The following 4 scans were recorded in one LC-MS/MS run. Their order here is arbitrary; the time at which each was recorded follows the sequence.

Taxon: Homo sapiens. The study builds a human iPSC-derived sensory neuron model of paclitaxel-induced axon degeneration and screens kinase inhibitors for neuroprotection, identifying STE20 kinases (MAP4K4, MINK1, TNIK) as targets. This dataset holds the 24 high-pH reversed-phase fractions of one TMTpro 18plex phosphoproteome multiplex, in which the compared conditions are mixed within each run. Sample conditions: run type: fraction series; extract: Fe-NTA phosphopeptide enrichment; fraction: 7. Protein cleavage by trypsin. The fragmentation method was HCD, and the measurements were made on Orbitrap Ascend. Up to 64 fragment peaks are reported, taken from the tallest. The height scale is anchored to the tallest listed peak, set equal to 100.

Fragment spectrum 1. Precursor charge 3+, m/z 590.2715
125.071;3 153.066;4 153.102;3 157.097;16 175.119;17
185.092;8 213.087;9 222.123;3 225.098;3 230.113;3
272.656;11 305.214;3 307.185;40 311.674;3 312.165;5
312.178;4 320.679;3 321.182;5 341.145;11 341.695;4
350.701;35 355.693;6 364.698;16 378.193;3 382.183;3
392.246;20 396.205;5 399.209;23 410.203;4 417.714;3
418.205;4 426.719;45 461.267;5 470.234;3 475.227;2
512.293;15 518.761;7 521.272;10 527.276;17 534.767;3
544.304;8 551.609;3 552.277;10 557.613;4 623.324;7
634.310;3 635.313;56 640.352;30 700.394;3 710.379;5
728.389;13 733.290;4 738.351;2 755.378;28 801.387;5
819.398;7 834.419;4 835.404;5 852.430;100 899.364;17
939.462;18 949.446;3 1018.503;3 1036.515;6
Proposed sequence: (tmtpro)-SC(cam)T(ph)PSPDQISHR (99%)
Peak labels: 157.097 -> internal PS-CO | 175.119 -> y1+ | 185.092 -> internal PS | 213.087 -> internal PD | 225.098 -> internal SH | 305.214 -> whole tag | 311.674 -> y5-H2O++ | 312.165 -> y5-NH3++ | 312.178 -> y2+ | 320.679 -> y5++ | 341.145 -> internal PDQ | 378.193 -> y6++ | 382.183 -> y3-NH3+ | 392.246 -> b1+ | 399.209 -> y3+ | 417.714 -> y7-H2O++ | 418.205 -> y7-NH3++ | 426.719 -> y7++ | 470.234 -> y8++ | 512.293 -> y4+ | 518.761 -> y9++ | 552.277 -> b2+ | 557.613 -> precursor-H3PO4+++ | 623.324 -> y5-NH3+ | 635.313 -> b3-H3PO4+ | 640.352 -> y5+ | 733.290 -> b3+ | 738.351 -> y6-NH3+ | 755.378 -> y6+ | 819.398 -> b5-H3PO4+ | 834.419 -> y7-H2O+ | 835.404 -> y7-NH3+ | 852.430 -> y7+ | 899.364 -> b5-H2O+ | 939.462 -> y8+ | 1018.503 -> y9-H2O+ | 1036.515 -> y9+
RT (min): 28.8

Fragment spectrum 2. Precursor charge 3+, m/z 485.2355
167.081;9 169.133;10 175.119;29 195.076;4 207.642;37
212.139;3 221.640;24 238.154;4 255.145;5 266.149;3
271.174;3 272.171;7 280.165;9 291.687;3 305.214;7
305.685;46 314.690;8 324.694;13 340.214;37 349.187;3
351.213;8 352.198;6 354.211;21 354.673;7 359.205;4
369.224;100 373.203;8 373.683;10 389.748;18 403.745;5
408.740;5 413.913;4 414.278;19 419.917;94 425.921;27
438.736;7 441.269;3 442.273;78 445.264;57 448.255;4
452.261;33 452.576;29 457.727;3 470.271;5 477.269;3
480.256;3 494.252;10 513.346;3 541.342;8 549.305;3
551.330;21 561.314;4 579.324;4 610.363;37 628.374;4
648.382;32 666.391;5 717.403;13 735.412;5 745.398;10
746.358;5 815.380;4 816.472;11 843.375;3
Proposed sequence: (tmtpro)-HVS(ph)PVT(ph)PPR (99%)
Peak labels: 175.119 -> y1+ | 221.640 -> b1++ | 255.145 -> y2-NH3+ | 271.174 -> b2++ | 272.171 -> y2+ | 305.214 -> whole tag | 305.685 -> b3-H3PO4++ | 324.694 -> y6-H3PO4++ | 351.213 -> y3-H2O+ | 352.198 -> y3-NH3+ | 354.211 -> b4-H3PO4++ | 354.673 -> b3++ | 369.224 -> y3+ | 373.683 -> y6++ | 403.745 -> b5-H3PO4++ | 414.278 -> a1+ | 442.273 -> b1+ | 452.261 -> y4-H3PO4+ | 452.576 -> precursor-H3PO4+++ | 457.727 -> y8-H3PO4++ | 494.252 -> b6-H3PO4++ | 513.346 -> a2+ | 541.342 -> b2+ | 551.330 -> y5-H3PO4+ | 610.363 -> b3-H3PO4+ | 648.382 -> y6-H3PO4+ | 746.358 -> y6+ | 815.380 -> y7-H3PO4+
RT (min): 34.3

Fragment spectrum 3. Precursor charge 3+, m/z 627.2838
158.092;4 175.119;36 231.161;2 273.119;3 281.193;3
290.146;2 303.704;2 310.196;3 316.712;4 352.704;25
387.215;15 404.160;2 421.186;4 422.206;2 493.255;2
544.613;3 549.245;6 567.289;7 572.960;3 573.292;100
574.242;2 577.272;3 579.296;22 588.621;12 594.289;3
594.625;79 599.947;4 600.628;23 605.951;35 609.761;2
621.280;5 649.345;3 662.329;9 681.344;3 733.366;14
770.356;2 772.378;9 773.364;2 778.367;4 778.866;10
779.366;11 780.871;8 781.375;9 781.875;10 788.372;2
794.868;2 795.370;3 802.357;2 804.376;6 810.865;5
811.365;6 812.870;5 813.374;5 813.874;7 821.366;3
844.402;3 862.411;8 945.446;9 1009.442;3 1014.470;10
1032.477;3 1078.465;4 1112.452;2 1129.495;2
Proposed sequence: (tmtpro)-RQDS(ph)M(ox)EALQMDR (99%)
Peak labels: 158.092 -> y1-NH3+ | 175.119 -> y1+ | 231.161 -> b1++ | 273.119 -> y2-NH3+ | 290.146 -> y2+ | 352.704 -> b3++ | 387.215 -> b4-H3PO4++ | 404.160 -> y3-NH3+ | 421.186 -> y3+ | 549.245 -> y4+ | 574.242 -> b6++ | 594.625 -> precursor-H3PO4+++ | 605.951 -> precursor-CH4SO+++ | 609.761 -> b7++ | 621.280 -> precursor-H2O+++ | 662.329 -> y5+ | 681.344 -> b9-H3PO4++ | 733.366 -> y6+ | 804.376 -> b11-H3PO4++ | 844.402 -> y7-H2O+ | 862.411 -> y7+ | 945.446 -> y8-CH4SO+ | 1009.442 -> y8+ | 1078.465 -> y9-H3PO4+
RT (min): 31.6

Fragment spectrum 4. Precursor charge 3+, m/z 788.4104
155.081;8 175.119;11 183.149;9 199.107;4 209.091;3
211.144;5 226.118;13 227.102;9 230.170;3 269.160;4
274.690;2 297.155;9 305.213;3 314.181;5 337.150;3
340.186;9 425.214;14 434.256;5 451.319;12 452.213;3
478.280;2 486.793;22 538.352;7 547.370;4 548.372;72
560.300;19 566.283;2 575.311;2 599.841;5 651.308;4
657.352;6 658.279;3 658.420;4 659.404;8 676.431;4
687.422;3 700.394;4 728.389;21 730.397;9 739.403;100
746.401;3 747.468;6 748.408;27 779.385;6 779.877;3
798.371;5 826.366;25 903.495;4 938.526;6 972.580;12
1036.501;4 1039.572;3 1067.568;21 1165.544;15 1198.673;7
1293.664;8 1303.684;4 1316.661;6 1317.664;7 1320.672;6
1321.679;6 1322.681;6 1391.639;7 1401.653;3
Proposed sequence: (tmtpro)-EGS(ph)PAPLEPEPGAAQPK(tmtpro) (99%)
Peak labels: 155.081 -> internal PG | 183.149 -> internal PL-CO | 199.107 -> internal EP-CO | 209.091 -> internal EP-H2O | 211.144 -> internal PL | 226.118 -> internal QP | 227.102 -> internal EP | 274.690 -> y2++ | 297.155 -> internal AQP | 305.213 -> whole tag | 340.186 -> internal PLE | 425.214 -> internal PGAAQ | 434.256 -> b1+ | 451.319 -> y1+ | 452.213 -> internal PEPGA | 478.280 -> y7-NH3++ | 486.793 -> y7++ | 548.372 -> y2+ | 560.300 -> b3-H3PO4+ | 566.283 -> internal PLEPE | 599.841 -> y9++ | 657.352 -> b4-H3PO4+ | 658.279 -> b3+ | 658.420 -> y3-H2O+ | 659.404 -> y3-NH3+ | 676.431 -> y3+ | 728.389 -> b5-H3PO4+ | 747.468 -> y4+ | 798.371 -> a5+ | 826.366 -> b5+ | 938.526 -> b7-H3PO4+ | 972.580 -> y7+ | 1036.501 -> b7+ | 1067.568 -> b8-H3PO4+ | 1165.544 -> b8+ | 1198.673 -> y9+ | 1293.664 -> b10-H3PO4+ | 1391.639 -> b10+
RT (min): 42.9